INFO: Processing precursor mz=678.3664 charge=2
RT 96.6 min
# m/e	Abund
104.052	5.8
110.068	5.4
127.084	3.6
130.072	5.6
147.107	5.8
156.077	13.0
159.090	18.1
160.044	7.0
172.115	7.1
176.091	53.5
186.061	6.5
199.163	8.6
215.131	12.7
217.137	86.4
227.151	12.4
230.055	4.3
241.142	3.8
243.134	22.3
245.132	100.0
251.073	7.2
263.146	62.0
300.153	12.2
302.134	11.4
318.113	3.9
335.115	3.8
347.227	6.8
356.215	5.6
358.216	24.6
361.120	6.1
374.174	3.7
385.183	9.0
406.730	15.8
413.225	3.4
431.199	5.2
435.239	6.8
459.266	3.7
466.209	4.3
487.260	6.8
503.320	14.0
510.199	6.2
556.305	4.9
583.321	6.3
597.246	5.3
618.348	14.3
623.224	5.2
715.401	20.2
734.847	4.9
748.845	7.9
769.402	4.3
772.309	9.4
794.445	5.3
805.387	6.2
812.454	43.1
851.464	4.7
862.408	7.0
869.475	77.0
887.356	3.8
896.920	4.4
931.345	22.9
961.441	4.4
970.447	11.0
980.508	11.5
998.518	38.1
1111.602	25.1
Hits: {"MLLEGPPN(deam)GVSLK": "secure"}
Modified residues: deamidation on N8
Molecular formula: C60H102N14O19S
Calculated monoisotopic mass: 1354.7166 Da
Precursor mass error: +1.2 ppm
Bonds covered: 8 of 12
Assigned peaks:
104.052: Imm-M
217.137: a2
243.134: internal-LE
245.132: b2
347.227: y3
358.216: b3
406.730: y8++
435.239: y9++
459.266: a4
487.260: b4
503.320: y5
556.305: y11++
618.348: y6
715.401: y7
794.445: y8-H2O
812.454: y8
851.464: y9-H2O
869.475: y9
980.508: y10-H2O
998.518: y10
1111.602: y11

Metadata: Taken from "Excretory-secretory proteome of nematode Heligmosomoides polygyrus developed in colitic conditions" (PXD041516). Derived from Heligmosomoides polygyrus bakeri. Sample details: material: excretory-secretory products; time: L4 stage (6 days post infection). Digestion protease: trypsin. Analysis was carried out on LTQ Orbitrap Elite.